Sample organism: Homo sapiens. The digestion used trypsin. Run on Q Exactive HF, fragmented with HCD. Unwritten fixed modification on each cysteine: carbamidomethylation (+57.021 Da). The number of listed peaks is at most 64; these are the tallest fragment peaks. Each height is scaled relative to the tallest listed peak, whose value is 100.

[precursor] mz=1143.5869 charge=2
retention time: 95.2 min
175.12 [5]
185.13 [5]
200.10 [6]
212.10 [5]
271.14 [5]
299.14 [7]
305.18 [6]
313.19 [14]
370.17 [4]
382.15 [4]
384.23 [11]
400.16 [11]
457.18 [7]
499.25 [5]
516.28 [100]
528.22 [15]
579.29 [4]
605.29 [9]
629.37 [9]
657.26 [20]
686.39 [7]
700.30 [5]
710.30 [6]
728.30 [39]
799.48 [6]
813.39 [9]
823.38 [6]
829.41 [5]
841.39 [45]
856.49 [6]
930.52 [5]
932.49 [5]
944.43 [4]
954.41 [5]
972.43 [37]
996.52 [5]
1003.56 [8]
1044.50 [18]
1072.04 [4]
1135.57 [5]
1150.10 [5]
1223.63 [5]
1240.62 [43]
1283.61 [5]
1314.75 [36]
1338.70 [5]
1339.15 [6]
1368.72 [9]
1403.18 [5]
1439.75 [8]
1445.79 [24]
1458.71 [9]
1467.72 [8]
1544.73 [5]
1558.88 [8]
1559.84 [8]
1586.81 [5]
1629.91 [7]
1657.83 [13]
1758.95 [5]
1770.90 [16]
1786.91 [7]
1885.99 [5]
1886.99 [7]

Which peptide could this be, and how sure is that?
FDHGAEAIMPTIFNLIPNSAK
Confidence: high, 99%

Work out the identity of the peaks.
m/z 185.13: AI internal
m/z 212.10: PN internal
m/z 299.14: PNS internal
m/z 305.18: y3
m/z 370.17: PNSA internal
m/z 382.15: b3-H2O
m/z 400.16: b3
m/z 457.18: b4
m/z 499.25: y5-NH3
m/z 516.28: y5
m/z 528.22: b5
m/z 629.37: y6
m/z 657.26: b6
m/z 686.39: PTIFNL internal
m/z 700.30: a7
m/z 728.30: b7
m/z 813.39: a8
m/z 823.38: b8-H2O
m/z 829.41: b15²⁺
m/z 841.39: b8
m/z 856.49: y8
m/z 944.43: a9
m/z 954.41: b9-H2O
m/z 972.43: b9
m/z 1003.56: y9
m/z 1283.61: b12
m/z 1314.75: y12
m/z 1445.79: y13
m/z 1544.73: b14
m/z 1558.88: y14
m/z 1629.91: y15
m/z 1657.83: b15
m/z 1758.95: y16
m/z 1770.90: b16
m/z 1886.99: y18